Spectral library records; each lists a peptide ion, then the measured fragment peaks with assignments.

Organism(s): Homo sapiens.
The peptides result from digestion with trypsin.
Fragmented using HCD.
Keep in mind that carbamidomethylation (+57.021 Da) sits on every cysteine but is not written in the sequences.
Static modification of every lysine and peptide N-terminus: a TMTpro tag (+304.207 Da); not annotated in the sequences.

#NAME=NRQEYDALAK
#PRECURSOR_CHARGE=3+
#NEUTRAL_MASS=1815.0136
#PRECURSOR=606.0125
m/z: 555.778 | I: 100 [b6 2+]
m/z: 830.953 | I: 59
m/z: 1110.548 | I: 55 [b6]
m/z: 522.358 | I: 53 [y2]
m/z: 830.451 | I: 53
m/z: 828.445 | I: 52
m/z: 829.949 | I: 45
m/z: 591.297 | I: 37 [b7 2+]
m/z: 451.321 | I: 36 [y1]
m/z: 1505.779 | I: 35
m/z: 706.479 | I: 32 [y4]
m/z: 827.946 | I: 30
m/z: 1495.742 | I: 28
m/z: 1503.772 | I: 27
m/z: 1501.766 | I: 25
m/z: 647.839 | I: 22 [b8 2+]
m/z: 1493.744 | I: 21
m/z: 1266.676 | I: 21 [a8]
m/z: 815.432 | I: 20 [b4-NH3]
m/z: 1181.585 | I: 19 [b7]
m/z: 955.428 | I: 19
m/z: 1337.711 | I: 18 [a9]
m/z: 1294.670 | I: 18 [b8]
m/z: 230.171 | I: 18
m/z: 136.075 | I: 18 [imm. Y]
m/z: 954.425 | I: 16
m/z: 635.442 | I: 16 [y3]
m/z: 1365.706 | I: 15 [b9]
m/z: 953.421 | I: 15
m/z: 950.408 | I: 14
m/z: 1499.760 | I: 14
m/z: 1093.522 | I: 14 [b6-NH3]
m/z: 1491.749 | I: 13
m/z: 416.734 | I: 13 [b4 2+]
m/z: 756.408 | I: 12
m/z: 827.449 | I: 12
m/z: 686.390 | I: 12 [b3-NH3]
m/z: 949.410 | I: 11
m/z: 822.437 | I: 11
m/z: 633.841 | I: 11
m/z: 1164.559 | I: 10 [b7-NH3]
m/z: 683.358 | I: 10 [b9 2+]
m/z: 794.433 | I: 10
m/z: 305.215 | I: 10 [cleaved tag]
m/z: 692.362 | I: 10
m/z: 222.156 | I: 9
m/z: 288.183 | I: 9 [b2 2+]
m/z: 293.193 | I: 9
m/z: 1383.721 | I: 9
m/z: 819.933 | I: 9
m/z: 402.736 | I: 8
m/z: 793.930 | I: 8
m/z: 147.113 | I: 8
m/z: 819.433 | I: 8
m/z: 821.940 | I: 8
m/z: 1488.756 | I: 8
m/z: 1477.725 | I: 7
m/z: 558.333 | I: 7 [b2-NH3]
m/z: 218.150 | I: 7
m/z: 1431.734 | I: 7
m/z: 792.430 | I: 7
m/z: 290.184 | I: 7
m/z: 296.203 | I: 7
m/z: 519.786 | I: 6
Posterior probability: 0.99

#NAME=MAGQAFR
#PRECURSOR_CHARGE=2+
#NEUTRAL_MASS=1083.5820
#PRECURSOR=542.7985
m/z: 924.450 | I: 100
m/z: 923.450 | I: 98
m/z: 929.468 | I: 77
m/z: 927.461 | I: 69
m/z: 175.119 | I: 62 [y1]
m/z: 922.452 | I: 37
m/z: 120.081 | I: 31 [imm. F]
m/z: 465.246 | I: 31
m/z: 692.372 | I: 27 [b4]
m/z: 564.313 | I: 23 [b3]
m/z: 763.410 | I: 20 [b5]
m/z: 158.092 | I: 17 [y1-NH3]
m/z: 305.160 | I: 16 [y2-NH3]
m/z: 906.424 | I: 15
m/z: 912.443 | I: 12
m/z: 910.436 | I: 11
m/z: 855.425 | I: 10
m/z: 620.350 | I: 10
m/z: 190.097 | I: 8
m/z: 322.186 | I: 7 [y2]
m/z: 521.282 | I: 7 [y4]
m/z: 112.087 | I: 7 [imm. R-NH3]
m/z: 393.223 | I: 7 [y3]
m/z: 376.200 | I: 6 [y3-NH3]
m/z: 852.415 | I: 6
m/z: 228.134 | I: 6
m/z: 116.070 | I: 6
m/z: 504.255 | I: 6 [y4-NH3]
m/z: 957.459 | I: 6
m/z: 905.430 | I: 6
m/z: 953.446 | I: 6
m/z: 955.457 | I: 5
m/z: 299.171 | I: 5
m/z: 780.376 | I: 5
m/z: 909.436 | I: 5
m/z: 191.117 | I: 5
m/z: 115.086 | I: 5
m/z: 952.451 | I: 5
m/z: 664.377 | I: 5 [a4]
m/z: 951.444 | I: 5
m/z: 833.439 | I: 5
m/z: 268.664 | I: 4
m/z: 536.321 | I: 4 [a3]
m/z: 282.660 | I: 4
m/z: 581.340 | I: 4
m/z: 230.171 | I: 4
m/z: 388.164 | I: 4
m/z: 437.250 | I: 4
m/z: 232.110 | I: 4
m/z: 219.112 | I: 4
m/z: 718.389 | I: 3
m/z: 346.691 | I: 3
m/z: 832.441 | I: 3
m/z: 735.410 | I: 3 [a5]
m/z: 603.323 | I: 3
m/z: 305.215 | I: 3 [cleaved tag]
m/z: 882.480 | I: 3
m/z: 486.244 | I: 3
m/z: 260.106 | I: 3
m/z: 838.460 | I: 3
m/z: 200.103 | I: 3
m/z: 837.397 | I: 3
m/z: 233.182 | I: 3
m/z: 110.071 | I: 2
Posterior probability: 0.90

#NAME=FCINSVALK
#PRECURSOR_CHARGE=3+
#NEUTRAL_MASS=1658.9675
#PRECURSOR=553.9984
m/z: 667.374 | I: 100
m/z: 451.321 | I: 99 [y1]
m/z: 612.314 | I: 56 [b2]
m/z: 452.284 | I: 55 [b1]
m/z: 635.442 | I: 50 [y3]
m/z: 120.081 | I: 43 [imm. F]
m/z: 780.459 | I: 42
m/z: 521.305 | I: 38
m/z: 564.404 | I: 30 [y2]
m/z: 725.399 | I: 28 [b3]
m/z: 454.734 | I: 21
m/z: 604.397 | I: 20
m/z: 839.442 | I: 19 [b4]
m/z: 751.466 | I: 18
m/z: 908.459 | I: 18 [b5-H2O]
m/z: 649.364 | I: 16
m/z: 227.755 | I: 15
m/z: 539.317 | I: 15
m/z: 697.404 | I: 14 [a3]
m/z: 305.216 | I: 13 [cleaved tag]
m/z: 228.134 | I: 13 [int IN]
m/z: 463.741 | I: 13
m/z: 469.310 | I: 12
m/z: 116.016 | I: 12
m/z: 306.660 | I: 11
m/z: 926.473 | I: 11 [b5]
m/z: 110.071 | I: 11
m/z: 639.378 | I: 10
m/z: 566.348 | I: 10
m/z: 506.334 | I: 10
m/z: 505.329 | I: 10
m/z: 214.118 | I: 9
m/z: 230.172 | I: 9
m/z: 424.288 | I: 9 [a1]
m/z: 388.289 | I: 8
m/z: 175.119 | I: 8
m/z: 734.519 | I: 7
m/z: 557.346 | I: 7
m/z: 584.316 | I: 7 [a2]
m/z: 327.203 | I: 7
m/z: 586.386 | I: 7
m/z: 602.380 | I: 7
m/z: 538.331 | I: 7
m/z: 880.531 | I: 7
m/z: 879.535 | I: 6
m/z: 419.299 | I: 6
m/z: 184.071 | I: 6
m/z: 264.687 | I: 6
m/z: 159.112 | I: 6
m/z: 157.133 | I: 6
m/z: 174.054 | I: 6
m/z: 546.670 | I: 6
m/z: 124.086 | I: 5
m/z: 170.092 | I: 5
m/z: 268.933 | I: 5
m/z: 658.392 | I: 5
Posterior probability: 0.99

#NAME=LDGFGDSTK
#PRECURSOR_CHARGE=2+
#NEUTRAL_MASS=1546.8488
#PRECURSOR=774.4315
m/z: 533.326 | I: 100 [b2]
m/z: 1392.734 | I: 96
m/z: 639.399 | I: 89 [y3]
m/z: 909.463 | I: 83 [b6]
m/z: 1015.536 | I: 79 [y7]
m/z: 1391.729 | I: 70
m/z: 1390.727 | I: 63
m/z: 230.171 | I: 60
m/z: 1387.717 | I: 54
m/z: 418.299 | I: 53 [b1]
m/z: 451.321 | I: 48 [y1]
m/z: 811.447 | I: 46 [y5]
m/z: 305.215 | I: 43 [cleaved tag]
m/z: 1386.720 | I: 40
m/z: 1130.564 | I: 35 [y8]
m/z: 390.304 | I: 32 [a1]
m/z: 737.414 | I: 31 [b4]
m/z: 590.346 | I: 28 [b3]
m/z: 552.367 | I: 26 [y2]
m/z: 709.420 | I: 26 [a4]
m/z: 1318.688 | I: 21
m/z: 996.494 | I: 19 [b7]
m/z: 1385.726 | I: 18
m/z: 794.435 | I: 16 [b5]
m/z: 1243.647 | I: 16
m/z: 233.180 | I: 15
m/z: 1374.724 | I: 14
m/z: 754.426 | I: 14 [y4]
m/z: 1373.713 | I: 13
m/z: 958.516 | I: 13 [y6]
m/z: 1097.542 | I: 12 [b8]
m/z: 388.289 | I: 11
m/z: 1369.702 | I: 10
m/z: 1115.550 | I: 10
m/z: 1372.708 | I: 9
m/z: 227.751 | I: 9
m/z: 175.118 | I: 9
m/z: 1106.558 | I: 8
m/z: 765.424 | I: 8 [prec-H2O 2+]
m/z: 860.417 | I: 8
m/z: 232.178 | I: 8
m/z: 1009.502 | I: 7
m/z: 767.357 | I: 7
m/z: 110.071 | I: 7
m/z: 406.262 | I: 7
m/z: 997.510 | I: 6
m/z: 1079.529 | I: 6 [b8-H2O]
m/z: 1163.568 | I: 6
m/z: 858.405 | I: 6
m/z: 409.217 | I: 6
m/z: 1316.694 | I: 6
m/z: 1089.525 | I: 6
m/z: 553.781 | I: 6
m/z: 1300.671 | I: 5
m/z: 1069.543 | I: 5 [a8]
m/z: 173.149 | I: 5
m/z: 968.498 | I: 5 [a7]
m/z: 1368.701 | I: 5
m/z: 1315.682 | I: 5
m/z: 1088.527 | I: 5
m/z: 248.194 | I: 5
m/z: 901.396 | I: 4
m/z: 1356.705 | I: 4
m/z: 521.288 | I: 4
Posterior probability: 0.99